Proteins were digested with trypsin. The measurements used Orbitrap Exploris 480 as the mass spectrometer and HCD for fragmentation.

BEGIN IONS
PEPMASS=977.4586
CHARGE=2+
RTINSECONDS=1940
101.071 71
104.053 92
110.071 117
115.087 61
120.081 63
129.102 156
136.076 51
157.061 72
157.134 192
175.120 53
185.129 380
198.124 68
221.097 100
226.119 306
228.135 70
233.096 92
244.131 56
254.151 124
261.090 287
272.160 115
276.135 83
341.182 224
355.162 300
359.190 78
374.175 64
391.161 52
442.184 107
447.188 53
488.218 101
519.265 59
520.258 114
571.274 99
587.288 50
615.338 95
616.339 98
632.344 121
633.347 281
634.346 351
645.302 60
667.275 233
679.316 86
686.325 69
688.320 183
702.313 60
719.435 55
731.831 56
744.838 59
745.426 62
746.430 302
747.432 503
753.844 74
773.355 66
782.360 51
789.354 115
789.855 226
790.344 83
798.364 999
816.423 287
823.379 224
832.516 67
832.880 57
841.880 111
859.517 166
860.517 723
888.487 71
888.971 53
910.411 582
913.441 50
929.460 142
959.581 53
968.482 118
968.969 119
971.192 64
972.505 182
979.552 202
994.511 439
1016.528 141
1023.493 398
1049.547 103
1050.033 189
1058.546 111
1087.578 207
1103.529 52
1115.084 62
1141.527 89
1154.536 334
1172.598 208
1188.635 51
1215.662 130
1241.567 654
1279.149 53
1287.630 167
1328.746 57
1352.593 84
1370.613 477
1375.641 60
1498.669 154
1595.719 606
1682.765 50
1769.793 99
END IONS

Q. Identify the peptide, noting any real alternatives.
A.
  IASSPQESMLSRPDFSMA: 99%

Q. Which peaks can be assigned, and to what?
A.
- Q immonium, 101.07
- M immonium, 104.05
- F immonium, 120.08
- a(2), 157.13
- b(2), 185.13
- int(PQ-CO), 198.12
- y(2), 221.10
- int(PQ), 226.12
- b(3)-H2O, 254.15
- b(3), 272.16
- b(4)-H2O, 341.18
- int(PQE), 355.16
- b(4), 359.19
- int(PDFS), 447.19
- y(6), 667.28
- y(14)-H2O^2, 789.35
- y(14)-NH3^2, 789.86
- y(14)^2, 798.36
- y(7), 823.38
- y(15)-H2O^2, 832.88
- y(15)^2, 841.88
- y(8), 910.41
- y(9), 1023.49
- y(10), 1154.54
- y(11), 1241.57
- b(12), 1287.63
- y(12)-H2O, 1352.59
- y(12), 1370.61
- y(13), 1498.67
- y(14), 1595.72
- y(15), 1682.77
- y(16), 1769.79